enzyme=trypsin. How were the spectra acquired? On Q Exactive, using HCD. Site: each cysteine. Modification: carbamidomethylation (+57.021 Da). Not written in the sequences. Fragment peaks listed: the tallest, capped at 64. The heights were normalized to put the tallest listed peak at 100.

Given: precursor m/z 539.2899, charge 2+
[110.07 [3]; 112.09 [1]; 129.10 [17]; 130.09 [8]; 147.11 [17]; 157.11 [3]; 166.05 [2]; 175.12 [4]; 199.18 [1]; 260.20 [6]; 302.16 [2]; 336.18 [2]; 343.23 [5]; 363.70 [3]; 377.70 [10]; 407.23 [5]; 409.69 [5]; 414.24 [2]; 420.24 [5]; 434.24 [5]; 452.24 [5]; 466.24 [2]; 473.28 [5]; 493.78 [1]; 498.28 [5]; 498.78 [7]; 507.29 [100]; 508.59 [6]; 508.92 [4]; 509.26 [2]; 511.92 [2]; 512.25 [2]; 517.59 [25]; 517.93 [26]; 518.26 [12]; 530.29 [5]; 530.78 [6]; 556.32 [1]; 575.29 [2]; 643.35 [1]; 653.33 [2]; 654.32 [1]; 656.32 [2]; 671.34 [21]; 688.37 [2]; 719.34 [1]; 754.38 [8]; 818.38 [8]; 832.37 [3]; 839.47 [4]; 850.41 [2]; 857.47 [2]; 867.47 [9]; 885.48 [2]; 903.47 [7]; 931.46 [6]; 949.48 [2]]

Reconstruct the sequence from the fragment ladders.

For precursor m/z 539.2899 and charge 2+: neutral mass 1076.565 Da.

Take water plus a proton (19.018) as the start and read the y series from the C-terminus:
y1 147.11: +128.09 = K
y2 260.20: +113.09 = L/I
y3 407.23: +147.03 = M(+15.99)
Going from the last y ion to the whole peptide (MH+): 670.34 = a gap that this step does not resolve

b-ion ladder, read starting at the N-terminus, from a single proton (1.007):
b? 414.24: +413.23 = a gap that this step does not resolve
b? 556.32: +142.08 = a mass that would fit A + A
b? 671.34: +115.02 = D
b? 818.38: +147.04 = M(+15.99)
b? 931.46: +113.08 = L/I
Gap from the last b ion to MH+ - H2O: 128.10 = K

Result: (413.23 Da)(142.08 Da)DM[Oxidation]LK, incomplete where a mass is shown. Mass does not tell L from I, so L stands for either.

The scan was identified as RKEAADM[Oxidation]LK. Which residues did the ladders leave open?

RKE weighs 413.239, for the gap of 413.23.
AA weighs 142.074, for the gap of 142.08.
Whole peptide: calculated 1076.565 Da, measured 1076.565.

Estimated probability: 99%
Ions assigned: 112.09 [R-NH3 immonium]; 129.10 [y1-H2O]; 130.09 [y1-NH3]; 147.11 [y1]; 260.20 [y2]; 336.18 [b6++]; 343.23 [y3-CH4SO]; 407.23 [y3]; 409.69 [b7++]; 414.24 [b3]; 466.24 [b8++]; 507.29 [precursor-CH4SO++]; 530.29 [precursor-H2O++]; 530.78 [precursor-NH3++]; 556.32 [b5]; 575.29 [y5-H2O]; 643.35 [a6]; 653.33 [b6-H2O]; 654.32 [b6-NH3]; 671.34 [b6]; 754.38 [b7-CH4SO]; 818.38 [b7]; 857.47 [y8-CH4SO]; 867.47 [b8-CH4SO]; 903.47 [y8-H2O]; 931.46 [b8]